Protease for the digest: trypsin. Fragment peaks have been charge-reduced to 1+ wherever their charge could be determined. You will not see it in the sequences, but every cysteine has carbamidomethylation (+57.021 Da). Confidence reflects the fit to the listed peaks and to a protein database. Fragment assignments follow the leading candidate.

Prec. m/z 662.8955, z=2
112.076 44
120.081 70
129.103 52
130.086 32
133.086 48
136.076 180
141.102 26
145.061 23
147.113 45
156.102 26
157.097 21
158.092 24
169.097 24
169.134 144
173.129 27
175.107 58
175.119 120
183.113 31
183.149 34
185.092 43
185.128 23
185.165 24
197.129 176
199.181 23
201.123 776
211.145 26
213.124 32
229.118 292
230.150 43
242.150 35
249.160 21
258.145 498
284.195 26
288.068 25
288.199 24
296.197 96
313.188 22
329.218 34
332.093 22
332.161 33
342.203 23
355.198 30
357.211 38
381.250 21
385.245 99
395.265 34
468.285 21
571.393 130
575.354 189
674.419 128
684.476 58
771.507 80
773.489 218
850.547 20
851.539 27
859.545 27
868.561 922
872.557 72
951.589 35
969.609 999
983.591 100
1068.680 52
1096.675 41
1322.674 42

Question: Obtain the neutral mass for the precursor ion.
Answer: 1323.776 Da; that is (m/z − 1.00728) times 2.

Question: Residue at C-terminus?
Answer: Arginine (R)

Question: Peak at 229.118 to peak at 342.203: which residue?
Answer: The spacing of 113.085 matches leucine or isoleucine (L/I), whose residue mass is 113.084.

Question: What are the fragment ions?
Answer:
ion	m/z
y8+	868.561
a2+	201.123
internal SIG	258.145
b2+	229.118
y5+	571.393
y1+	175.119
y9+	983.591
y7+	771.507
y6+	684.476
y10+	1096.675
internal PSIG	355.198
y8-NH3+	851.539
internal IGI	284.195
y1-NH3+	158.092
b3+	342.203
internal PSIGI	468.285
y8-H2O+	850.547

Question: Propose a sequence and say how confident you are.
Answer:
#1 DILDPSIGIILR 0.99

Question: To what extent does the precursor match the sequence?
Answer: Referenced to the computed m/z of 662.8954, the error is +0.2 ppm.

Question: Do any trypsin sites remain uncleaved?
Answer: No missed cleavages.